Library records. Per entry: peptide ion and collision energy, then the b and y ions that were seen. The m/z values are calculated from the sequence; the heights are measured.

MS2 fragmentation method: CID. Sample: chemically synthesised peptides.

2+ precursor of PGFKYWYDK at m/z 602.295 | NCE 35
262.140 : 20 "y2" / 297.158 : 1 "b5++" / 302.150 : 21 "b3" / 390.197 : 1 "b6++" / 425.203 : 25 "y3" / 430.245 : 24 "b4" / 451.724 : 5 "y6++" / 525.258 : 24 "y7++" / 529.243 : 21 "b8++" / 553.769 : 47 "y8++" /
593.308 : 75 "b5" / 611.282 : 25 "y4" / 774.346 : 100 "y5" / 779.388 : 18 "b6" / 902.441 : 30 "y6" / 942.451 : 33 "b7" / 1049.509 : 20 "y7" / 1057.478 : 66 "b8" / 1106.531 : 24 "y8"

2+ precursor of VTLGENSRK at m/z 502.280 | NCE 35
147.113 : 3 "y1" / 201.123 : 17 "b2" / 303.214 : 7 "y2" / 314.207 : 3 "b3" / 317.169 : 5 "y5++" / 345.680 : 14 "y6++" / 371.229 : 15 "b4" / 390.246 : 7 "y3" / 402.222 : 100 "y7++" / 429.227 : 5 "b8++" /
452.746 : 59 "y8++" / 614.314 : 3 "b6" / 633.331 : 23 "y5" / 690.353 : 54 "y6" / 701.346 : 2 "b7" / 803.437 : 55 "y7" / 857.448 : 12 "b8" / 904.485 : 4 "y8"

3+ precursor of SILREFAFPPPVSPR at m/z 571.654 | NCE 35
175.119 : 1 "y1" / 201.123 : 1 "b2" / 229.640 : 1 "y4++" / 272.172 : 1 "y2" / 278.166 : 1 "y5++" / 314.207 : 1 "b3" / 326.692 : 6 "y6++" / 359.204 : 1 "y3" / 375.219 : 100 "y7++" / 409.232 : 1 "b7++" /
448.753 : 8 "y8++" / 458.272 : 1 "y4" / 470.309 : 2 "b4" / 482.766 : 15 "b8++" / 484.272 : 4 "y9++" / 531.293 : 21 "b9++" / 555.325 : 6 "y5" / 557.806 : 2 "y10++" / 579.819 : 1 "b10++" / 599.351 : 1 "b5" /
622.327 : 1 "y11++" / 628.345 : 1 "b11++" / 652.378 : 15 "y6" / 700.378 : 1 "y12++" / 746.420 : 1 "b6" / 749.430 : 16 "y7" / 756.920 : 4 "y13++" / 769.922 : 1 "b14++" / 813.462 : 1 "y14++" / 817.457 : 5 "b7" /
896.499 : 1 "y8" / 964.525 : 31 "b8" / 967.536 : 1 "y9" / 1061.578 : 1 "b9"

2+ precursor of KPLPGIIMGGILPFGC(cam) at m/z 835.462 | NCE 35
236.070 : 1 "y2" / 339.239 : 2 "b3" / 383.138 : 3 "y3" / 436.292 : 1 "b4" / 454.275 : 1 "b9++" / 480.191 : 56 "y4" / 482.786 : 1 "b10++" / 493.313 : 1 "b5" / 539.328 : 1 "b11++" / 593.275 : 13 "y5" /
595.870 : 1 "b12++" / 606.397 : 3 "b6" / 644.396 : 1 "b13++" / 706.359 : 1 "y6" / 717.931 : 5 "b14++" / 719.481 : 6 "b7" / 746.441 : 5 "b15++" / 763.381 : 1 "y7" / 820.402 : 2 "y8" / 850.522 : 5 "b8" /
907.543 : 2 "b9" / 951.443 : 4 "y9" / 964.565 : 2 "b10" / 1064.527 : 3 "y10" / 1077.649 : 17 "b11" / 1177.611 : 1 "y11" / 1190.733 : 100 "b12" / 1234.632 : 1 "y12" / 1287.786 : 1 "b13" / 1331.685 : 6 "y13" /
1434.854 : 2 "b14" / 1444.769 : 2 "y14" / 1491.876 : 2 "b15" / 1541.822 : 1 "y15"

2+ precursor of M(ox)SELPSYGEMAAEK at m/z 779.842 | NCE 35
235.075 : 5 "b2" / 276.155 : 1 "y2" / 347.193 : 2 "y3" / 364.117 : 17 "b3" / 368.171 : 1 "y7++" / 418.230 : 1 "y4" / 477.201 : 18 "b4" / 541.745 : 3 "y10++" / 549.270 : 2 "y5" / 574.254 : 1 "b5" /
598.287 : 1 "y11++" / 661.286 : 1 "b6" / 678.313 : 1 "y6" / 706.324 : 1 "y13++" / 735.334 : 9 "y7" / 824.349 : 3 "b7" / 881.371 : 1 "b8" / 898.398 : 3 "y8" / 985.430 : 3 "y9" / 1010.414 : 1 "b9" /
1082.482 : 100 "y10" / 1141.454 : 1 "b10" / 1195.566 : 14 "y11" / 1212.491 : 2 "b11" / 1283.528 : 1 "b12" / 1324.609 : 3 "y12" / 1411.641 : 1 "y13" / 1412.571 : 2 "b13"

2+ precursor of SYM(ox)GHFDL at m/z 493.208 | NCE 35
247.129 : 6 "y2" / 251.103 : 25 "b2" / 266.132 : 1 "y4++" / 294.642 : 1 "y5++" / 368.160 : 7 "y6++" / 370.147 : 1 "b6++" / 394.197 : 5 "y3" / 398.138 : 5 "b3" / 427.661 : 55 "b7++" / 449.692 : 17 "y7++" /
455.159 : 1 "b4" / 531.256 : 3 "y4" / 588.278 : 36 "y5" / 592.218 : 8 "b5" / 735.313 : 100 "y6" / 739.287 : 9 "b6" / 854.314 : 30 "b7" / 898.376 : 1 "y7"

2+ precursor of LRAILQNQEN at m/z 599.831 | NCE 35
262.103 : 6 "y2" / 270.192 : 8 "b2" / 284.202 : 1 "b5++" / 341.230 : 3 "b3" / 348.232 : 1 "b6++" / 390.162 : 5 "y3" / 405.253 : 1 "b7++" / 454.314 : 49 "b4" / 469.283 : 9 "b8++" / 504.205 : 27 "y4" /
533.804 : 100 "b9++" / 543.289 : 3 "y9++" / 567.398 : 46 "b5" / 632.263 : 23 "y5" / 695.456 : 55 "b6" / 745.348 : 32 "y6" / 809.499 : 15 "b7" / 858.432 : 2 "y7" / 929.469 : 11 "y8" / 937.558 : 26 "b8" /
1066.600 : 16 "b9" / 1085.570 : 1 "y9"

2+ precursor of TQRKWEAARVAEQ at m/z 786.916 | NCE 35
230.114 : 1 "b2" / 276.119 : 1 "y2" / 337.185 : 1 "y6++" / 347.156 : 1 "y3" / 386.215 : 10 "b3" / 415.219 : 1 "b6++" / 437.225 : 1 "y8++" / 446.225 : 2 "y4" / 450.738 : 1 "b7++" / 486.257 : 1 "b8++" /
514.310 : 7 "b4" / 530.265 : 1 "y9++" / 564.307 : 20 "b9++" / 594.312 : 2 "y10++" / 602.326 : 5 "y5" / 613.841 : 8 "b10++" / 649.360 : 10 "b11++" / 672.363 : 15 "y11++" / 673.363 : 9 "y6" / 700.389 : 28 "b5" /
713.881 : 100 "b12++" / 736.392 : 7 "y12++" / 744.400 : 49 "y7" / 829.432 : 39 "b6" / 873.442 : 16 "y8" / 900.469 : 6 "b7" / 971.506 : 6 "b8" / 1059.522 : 30 "y9" / 1127.607 : 1 "b9" / 1187.617 : 38 "y10" /
1226.675 : 1 "b10" / 1297.712 : 1 "b11" / 1343.718 : 1 "y11" / 1426.755 : 1 "b12"

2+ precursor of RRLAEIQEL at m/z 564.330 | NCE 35
249.169 : 1 "b4++" / 261.145 : 5 "y2" / 313.690 : 13 "b5++" / 370.232 : 4 "b6++" / 389.203 : 2 "y3" / 434.262 : 30 "b7++" / 486.280 : 6 "y8++" / 497.331 : 4 "b4" / 498.783 : 100 "b8++" / 502.287 : 1 "y4" /
626.373 : 9 "b5" / 631.330 : 1 "y5" / 702.367 : 1 "y6" / 739.457 : 3 "b6" / 815.451 : 1 "y7" / 867.516 : 8 "b7" / 971.552 : 1 "y8" / 996.559 : 1 "b8"

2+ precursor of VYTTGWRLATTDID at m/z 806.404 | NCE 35
247.129 : 3 "y2" / 263.139 : 2 "b2" / 362.156 : 3 "y3" / 364.187 : 2 "b3" / 463.203 : 5 "y4" / 465.234 : 2 "b4" / 489.264 : 1 "b8++" / 522.256 : 3 "b5" / 524.782 : 1 "b9++" / 564.251 : 21 "y5" /
574.291 : 1 "y10++" / 575.306 : 4 "b10++" / 624.815 : 2 "y11++" / 625.830 : 3 "b11++" / 635.288 : 5 "y6" / 675.338 : 13 "y12++" / 683.344 : 100 "b12++" / 708.335 : 8 "b6" / 739.886 : 57 "b13++" / 748.372 : 12 "y7" /
756.870 : 5 "y13++" / 864.436 : 12 "b7" / 904.473 : 11 "y8" / 977.520 : 14 "b8" / 1048.557 : 62 "b9" / 1090.553 : 7 "y9" / 1147.574 : 8 "y10" / 1149.605 : 25 "b10" / 1248.622 : 6 "y11" / 1250.653 : 20 "b11" /
1349.670 : 6 "y12" / 1365.680 : 17 "b12" / 1478.764 : 1 "b13" / 1512.733 : 1 "y13"

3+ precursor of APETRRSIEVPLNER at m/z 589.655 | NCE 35
169.097 : 1 "b2" / 175.119 : 6 "y1" / 278.148 : 1 "b5++" / 298.140 : 2 "b3" / 304.162 : 2 "y2" / 314.674 : 13 "y5++" / 356.198 : 8 "b6++" / 364.208 : 2 "y6++" / 399.714 : 8 "b7++" / 418.204 : 7 "y3" /
456.257 : 5 "b8++" / 485.272 : 1 "y8++" / 520.778 : 79 "b9++" / 531.289 : 10 "y4" / 555.289 : 5 "b5" / 570.312 : 27 "b10++" / 606.838 : 8 "y10++" / 618.838 : 6 "b11++" / 628.341 : 85 "y5" / 675.380 : 26 "b12++" /
684.889 : 2 "y11++" / 711.390 : 1 "b6" / 727.410 : 43 "y6" / 732.402 : 42 "b13++" / 735.413 : 4 "y12++" / 796.923 : 100 "b14++" / 798.422 : 2 "b7" / 799.934 : 3 "y13++" / 848.460 : 1 "y14++" / 856.452 : 12 "y7" /
911.506 : 1 "b8" / 969.536 : 6 "y8" / 1040.548 : 2 "b9" / 1056.568 : 6 "y9" / 1139.617 : 1 "b10"

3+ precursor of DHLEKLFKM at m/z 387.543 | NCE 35
127.050 : 1 "b2++" / 150.058 : 18 "y1" / 213.114 : 1 "y3++" / 248.114 : 1 "b4++" / 253.093 : 74 "b2" / 269.657 : 53 "y4++" / 278.153 : 13 "y2" / 312.161 : 2 "b5++" / 333.704 : 22 "y5++" / 366.177 : 50 "b3" /
368.703 : 58 "b6++" / 398.225 : 7 "y6++" / 425.222 : 68 "y3" / 442.237 : 6 "b7++" / 454.767 : 80 "y7++" / 495.220 : 39 "b4" / 506.285 : 100 "b8++" / 523.297 : 4 "y8++" / 538.306 : 38 "y4" / 623.315 : 23 "b5" /
666.401 : 7 "y5" / 736.399 : 3 "b6" / 795.443 : 1 "y6" / 883.467 : 8 "b7" / 908.527 : 1 "y7"

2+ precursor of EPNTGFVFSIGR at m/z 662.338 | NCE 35
227.103 : 1 "b2" / 232.140 : 26 "y2" / 341.146 : 1 "b3" / 345.224 : 13 "y3" / 413.235 : 1 "y7++" / 432.257 : 61 "y4" / 442.193 : 1 "b4" / 492.269 : 1 "y9++" / 499.215 : 1 "b5" / 549.291 : 8 "y10++" /
579.325 : 100 "y5" / 597.817 : 2 "y11++" / 646.283 : 2 "b6" / 678.393 : 72 "y6" / 745.352 : 2 "b7" / 825.462 : 24 "y7" / 882.483 : 38 "y8" / 892.420 : 1 "b8" / 979.452 : 1 "b9" / 983.531 : 8 "y9" /
1092.536 : 1 "b10" / 1097.574 : 2 "y10" / 1149.557 : 1 "b11"

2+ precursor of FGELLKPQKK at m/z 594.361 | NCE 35
205.097 : 16 "b2" / 275.208 : 7 "y2" / 314.711 : 1 "y5++" / 334.140 : 49 "b3" / 371.253 : 1 "y6++" / 403.266 : 5 "y3" / 427.795 : 15 "y7++" / 447.224 : 40 "b4" / 457.261 : 2 "b8++" / 492.316 : 21 "y8++" /
500.319 : 100 "y4" / 520.827 : 25 "y9++" / 521.308 : 26 "b9++" / 560.308 : 42 "b5" / 628.414 : 78 "y5" / 688.403 : 18 "b6" / 741.498 : 62 "y6" / 785.456 : 2 "b7" / 854.582 : 31 "y7" / 913.514 : 23 "b8" /
983.625 : 4 "y8" / 1040.646 : 5 "y9" / 1041.609 : 78 "b9"